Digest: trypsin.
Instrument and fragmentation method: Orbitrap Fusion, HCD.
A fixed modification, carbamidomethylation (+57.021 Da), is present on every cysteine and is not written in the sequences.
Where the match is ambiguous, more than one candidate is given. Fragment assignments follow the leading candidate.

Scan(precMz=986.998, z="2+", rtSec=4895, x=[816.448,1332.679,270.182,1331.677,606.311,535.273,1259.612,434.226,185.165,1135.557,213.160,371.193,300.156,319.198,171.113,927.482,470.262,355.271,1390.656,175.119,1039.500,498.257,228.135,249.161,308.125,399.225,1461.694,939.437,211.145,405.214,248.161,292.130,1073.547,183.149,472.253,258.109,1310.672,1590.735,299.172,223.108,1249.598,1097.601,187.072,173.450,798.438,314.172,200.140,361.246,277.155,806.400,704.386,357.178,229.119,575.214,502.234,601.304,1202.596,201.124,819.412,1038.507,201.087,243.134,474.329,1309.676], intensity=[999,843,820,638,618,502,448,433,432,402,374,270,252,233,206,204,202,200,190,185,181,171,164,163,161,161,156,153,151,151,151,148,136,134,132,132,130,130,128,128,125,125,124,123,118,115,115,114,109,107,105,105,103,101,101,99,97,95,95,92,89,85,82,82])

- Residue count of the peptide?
  19 residues in total.

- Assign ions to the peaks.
  y2	248.161
y3	319.198
y4	434.226
y5	535.273
y6	606.311
y8	816.448
y10	1073.547
y11	1202.596
y12	1259.612
y13	1390.656
y14	1461.694
y15	1590.735
b2	213.160
b3	270.182
y8-18	798.438
y9-17	927.482
a2	185.165
internal GI	171.113
internal PI-28	183.149
internal GE	187.072
internal EA	201.087
internal PI	211.145
internal IE	243.134
internal EQ	258.109
internal GIE	300.156
internal IEA	314.172
internal GIEA	371.193
internal VGIE	399.225
internal PIATN[Deamidated]	498.257

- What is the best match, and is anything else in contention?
  IVGIEAMGEEQPIATN[Deamidated]ATK
Probability correct: 0.99

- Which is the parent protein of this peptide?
  OmpA family protein (PSR69_02615, A0AAX3MB58), residues 140 to 158; number of other genes with the same peptide: 3.

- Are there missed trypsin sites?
  Missed cleavages: none.

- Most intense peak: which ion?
  That peak, m/z 816.448, is y8: the last 8 residues (PIATNATK), charge 1+.